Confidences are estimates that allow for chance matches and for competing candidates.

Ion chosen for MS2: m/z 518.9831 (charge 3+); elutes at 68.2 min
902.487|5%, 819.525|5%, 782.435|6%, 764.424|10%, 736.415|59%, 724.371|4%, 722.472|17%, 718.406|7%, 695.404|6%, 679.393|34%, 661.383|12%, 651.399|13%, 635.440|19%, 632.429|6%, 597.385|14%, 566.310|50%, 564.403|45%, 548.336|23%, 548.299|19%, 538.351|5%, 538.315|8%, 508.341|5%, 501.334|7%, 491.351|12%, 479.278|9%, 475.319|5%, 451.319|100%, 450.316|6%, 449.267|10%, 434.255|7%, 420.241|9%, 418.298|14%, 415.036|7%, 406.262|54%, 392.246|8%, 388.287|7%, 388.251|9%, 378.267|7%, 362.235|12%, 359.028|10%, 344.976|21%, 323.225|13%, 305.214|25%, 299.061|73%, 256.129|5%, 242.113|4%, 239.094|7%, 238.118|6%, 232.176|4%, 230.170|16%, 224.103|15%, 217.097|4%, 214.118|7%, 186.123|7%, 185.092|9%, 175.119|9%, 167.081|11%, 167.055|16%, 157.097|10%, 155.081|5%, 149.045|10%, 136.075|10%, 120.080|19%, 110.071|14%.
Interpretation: (+304.21)-SSSLGPSALK(+304.21) 99%
Calculated monoisotopic mass: 1553.9274 Da
Matched intensity: 51%
Protein match: DNA/RNA-binding protein KIN17 (Kin, Q8K339)
Residues: 222-231
Taxon: Mus musculus
Residues whose order the peaks leave open: none
Identified fragments: 451.319 y1+ | 736.415 b5+ | 566.310 b3+ | 564.403 y2+ | 679.393 b4+ | 305.214 tag ion | 635.440 y3+ | 548.299 b3-H2O+ | 722.472 y4+ | 224.103 int GPS-H2O | 651.399 a4+ | 661.383 b4-H2O+ | 167.081 int PS-H2O | 157.097 int PS-CO | 479.278 b2+ | 185.092 int PS | 538.315 a3+ | 392.246 b1+ | 718.406 b5-H2O+ | 238.118 int PSA-H2O | 902.487 b7-H2O+ | 256.129 int PSA | 819.525 y5+ | 155.081 int GP | 242.113 int GPS

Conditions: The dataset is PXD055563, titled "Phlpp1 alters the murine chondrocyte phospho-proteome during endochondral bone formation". Source species: Mus musculus. Sample conditions: material: chondrocytes; extract: total protein (unenriched); fraction: 12. The protease used was trypsin. Spectra were acquired on Orbitrap Fusion Lumos.